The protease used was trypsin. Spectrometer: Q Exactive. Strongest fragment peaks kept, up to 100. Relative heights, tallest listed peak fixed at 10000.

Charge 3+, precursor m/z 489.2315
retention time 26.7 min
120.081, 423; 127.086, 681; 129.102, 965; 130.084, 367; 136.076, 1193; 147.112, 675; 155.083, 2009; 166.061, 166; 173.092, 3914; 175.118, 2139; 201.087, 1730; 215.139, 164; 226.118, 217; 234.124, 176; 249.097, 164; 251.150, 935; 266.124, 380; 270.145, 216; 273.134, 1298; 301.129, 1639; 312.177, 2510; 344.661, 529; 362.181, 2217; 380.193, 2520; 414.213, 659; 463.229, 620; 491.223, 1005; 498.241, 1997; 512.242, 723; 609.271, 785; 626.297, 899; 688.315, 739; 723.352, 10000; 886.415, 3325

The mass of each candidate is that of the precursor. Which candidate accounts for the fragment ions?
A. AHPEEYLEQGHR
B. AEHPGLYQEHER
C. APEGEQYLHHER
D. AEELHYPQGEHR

Final answer: D, AEELHYPQGEHR.

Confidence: 99%
Peak assignments:
ion	m/z
y1	175.118
y2	312.177
y4	498.241
y5	626.297
y6	723.352
y6 2+	362.181
y7	886.415
y8 2+	512.242
b2	201.087
y5-NH3	609.271
a2	173.092
int PQ	226.118
int LH	251.150
int HY-CO	273.134
int HY	301.129
int ELH	380.193
int LHY	414.213
immonium Y	136.076